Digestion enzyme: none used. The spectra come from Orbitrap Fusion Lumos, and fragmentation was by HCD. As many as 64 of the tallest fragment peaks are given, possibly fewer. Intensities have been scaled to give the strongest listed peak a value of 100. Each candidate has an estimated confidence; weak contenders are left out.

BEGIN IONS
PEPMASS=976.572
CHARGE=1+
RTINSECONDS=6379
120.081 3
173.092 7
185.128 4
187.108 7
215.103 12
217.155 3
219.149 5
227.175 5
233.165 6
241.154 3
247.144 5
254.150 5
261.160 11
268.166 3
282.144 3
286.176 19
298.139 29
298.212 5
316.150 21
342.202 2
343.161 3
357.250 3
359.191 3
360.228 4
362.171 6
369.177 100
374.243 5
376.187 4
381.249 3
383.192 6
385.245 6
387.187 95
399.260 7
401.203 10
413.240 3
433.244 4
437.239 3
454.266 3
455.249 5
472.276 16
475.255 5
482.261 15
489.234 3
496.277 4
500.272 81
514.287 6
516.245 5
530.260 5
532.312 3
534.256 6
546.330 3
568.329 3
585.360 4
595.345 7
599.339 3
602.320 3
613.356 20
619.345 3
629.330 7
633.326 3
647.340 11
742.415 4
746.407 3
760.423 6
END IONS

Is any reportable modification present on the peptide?
No, there is none to report.

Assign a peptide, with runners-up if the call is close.
DVTAIIFVV
Probability: 0.99

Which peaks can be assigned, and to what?
369.177 is b4-18, 387.187 is b4, 500.272 is b5, 316.150 is b3, 613.356 is b6, 286.176 is int. TAI, 472.276 is a5, 482.261 is b5-18, 215.103 is b2, 261.160 is int. IF, 399.260 is int. TAII, 173.092 is int. TA, 595.345 is b6-18, 187.108 is a2, 385.245 is int. VTAI, 233.165 is int. IF-28, 760.423 is b7, 374.243 is int. IIF, 219.149 is int. FV-28, 227.175 is int. II, 247.144 is int. FV, 298.212 is int. AII, 185.128 is int. AI, 585.360 is a6, 360.228 is int. IFV, 742.415 is b7-18, 217.155 is y2, 268.166 is int. TAI-18, 359.191 is a4, 120.081 is imm. F